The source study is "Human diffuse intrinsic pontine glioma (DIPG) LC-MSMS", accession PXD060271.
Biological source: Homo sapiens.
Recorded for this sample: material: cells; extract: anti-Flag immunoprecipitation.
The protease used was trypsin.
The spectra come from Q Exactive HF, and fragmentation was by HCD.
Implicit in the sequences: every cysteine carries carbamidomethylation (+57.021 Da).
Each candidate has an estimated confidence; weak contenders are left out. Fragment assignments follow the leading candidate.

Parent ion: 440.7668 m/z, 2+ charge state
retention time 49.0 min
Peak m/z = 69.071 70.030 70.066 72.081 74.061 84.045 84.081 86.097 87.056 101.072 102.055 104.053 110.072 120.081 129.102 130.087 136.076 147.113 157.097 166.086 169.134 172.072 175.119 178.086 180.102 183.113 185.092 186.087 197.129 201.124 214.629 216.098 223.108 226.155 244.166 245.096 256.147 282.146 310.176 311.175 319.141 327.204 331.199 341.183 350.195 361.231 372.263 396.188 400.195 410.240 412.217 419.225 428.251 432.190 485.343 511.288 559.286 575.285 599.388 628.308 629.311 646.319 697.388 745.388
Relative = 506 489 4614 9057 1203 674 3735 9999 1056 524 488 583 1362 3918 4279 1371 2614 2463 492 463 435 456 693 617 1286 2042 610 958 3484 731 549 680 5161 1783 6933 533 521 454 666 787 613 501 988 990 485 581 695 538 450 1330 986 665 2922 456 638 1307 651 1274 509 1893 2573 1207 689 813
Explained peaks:
  147.113 y1
  244.166 y2
  372.263 y3
  485.343 y4
  599.388 y5
  282.146 b3
  396.188 b4
  129.102 y1-H2O
  130.087 y1-NH3
  226.155 y2-H2O
  327.204 y6-NH3^2+
  84.045 a1
  183.113 a2
  70.066 P immonium
  72.081 V immonium
  84.081 K-NH3 immonium
  86.097 L/I immonium
  87.056 N immonium
  102.055 E immonium
Peptide: [-18.0106]-EVANLKPK
Confidence: leaning, 70%
Neutral mass: 879.519 Da